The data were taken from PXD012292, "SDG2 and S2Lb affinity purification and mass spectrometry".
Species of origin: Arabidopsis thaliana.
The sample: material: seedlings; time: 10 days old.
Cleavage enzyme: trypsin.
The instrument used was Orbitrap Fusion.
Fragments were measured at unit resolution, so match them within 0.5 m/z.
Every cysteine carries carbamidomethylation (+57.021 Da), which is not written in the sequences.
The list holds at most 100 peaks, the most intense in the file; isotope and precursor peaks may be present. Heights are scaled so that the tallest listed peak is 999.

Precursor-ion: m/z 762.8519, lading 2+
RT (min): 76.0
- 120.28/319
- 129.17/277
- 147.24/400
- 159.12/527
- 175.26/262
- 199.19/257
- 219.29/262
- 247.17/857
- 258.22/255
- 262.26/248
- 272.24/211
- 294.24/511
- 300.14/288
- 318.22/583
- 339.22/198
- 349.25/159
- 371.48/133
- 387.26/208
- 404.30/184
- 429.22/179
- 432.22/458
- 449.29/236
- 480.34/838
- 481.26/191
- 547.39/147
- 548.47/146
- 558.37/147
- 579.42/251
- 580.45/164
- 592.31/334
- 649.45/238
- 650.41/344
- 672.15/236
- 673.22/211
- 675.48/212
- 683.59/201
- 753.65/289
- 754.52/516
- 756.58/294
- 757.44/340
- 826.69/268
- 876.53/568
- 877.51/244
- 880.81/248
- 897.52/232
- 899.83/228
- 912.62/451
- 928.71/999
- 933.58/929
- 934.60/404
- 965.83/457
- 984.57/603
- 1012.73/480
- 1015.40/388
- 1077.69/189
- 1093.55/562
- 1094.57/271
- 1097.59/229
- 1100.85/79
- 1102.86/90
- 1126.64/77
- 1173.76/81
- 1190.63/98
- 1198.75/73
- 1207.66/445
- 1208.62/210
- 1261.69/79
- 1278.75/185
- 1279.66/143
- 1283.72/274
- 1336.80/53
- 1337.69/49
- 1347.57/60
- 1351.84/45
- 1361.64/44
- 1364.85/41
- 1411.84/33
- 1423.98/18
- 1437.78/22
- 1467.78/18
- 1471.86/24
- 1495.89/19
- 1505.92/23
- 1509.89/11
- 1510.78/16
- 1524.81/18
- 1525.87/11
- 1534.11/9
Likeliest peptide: (+26)-YGANCGPEAVWFK
Est. probability: 75%
Also possible: anything else (prob. 25%)
Observed mass: 1523.689 Da
Peak assignments:
120.28,imm. F
129.17,y1-18
147.24,y1
159.12,imm. W
219.29,a2
247.17,b2
294.24,y2
300.14,b3-18
318.22,b3
404.30,a4
432.22,b4
480.34,y3
481.26,y3 13C
547.39,y9^2
579.42,y4
592.31,b5
649.45,b6
650.41,y5
876.53,y7
877.51,y7 13C
933.58,y8
934.60,y8 13C
1093.55,y9
1094.57,y9 13C
1190.63,y10-17
1207.66,y10
1208.62,y10 13C
1261.69,y11-17
1278.75,y11
1279.66,y11 13C
1361.64,b12-17